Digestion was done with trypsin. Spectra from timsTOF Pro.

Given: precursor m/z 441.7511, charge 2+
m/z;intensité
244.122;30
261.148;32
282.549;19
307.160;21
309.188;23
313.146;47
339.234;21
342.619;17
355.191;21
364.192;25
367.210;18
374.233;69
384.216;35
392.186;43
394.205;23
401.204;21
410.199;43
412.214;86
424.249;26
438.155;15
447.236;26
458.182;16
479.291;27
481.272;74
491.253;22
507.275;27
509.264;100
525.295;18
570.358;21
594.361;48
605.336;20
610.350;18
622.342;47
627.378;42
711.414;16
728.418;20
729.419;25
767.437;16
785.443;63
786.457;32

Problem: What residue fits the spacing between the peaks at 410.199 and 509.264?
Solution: The gap amounts to 99.065; the matching residue is valine (V) at residue mass 99.068.

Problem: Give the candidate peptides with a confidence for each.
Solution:
1. PGTGPVINK	confident, 99%

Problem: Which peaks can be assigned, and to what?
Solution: 244.122 y2-NH3; 261.148 y2; 313.146 b4; 355.191 TGPV internal; 374.233 y3; 384.216 y8-H2O(2+); 392.186 b5-H2O; 410.199 b5; 424.249 PVIN internal; 481.272 a6; 491.253 b6-H2O; 509.264 b6; 570.358 y5; 610.350 y6-NH3; 622.342 b7; 627.378 y6; 728.418 y7; 767.437 y8-H2O; 785.443 y8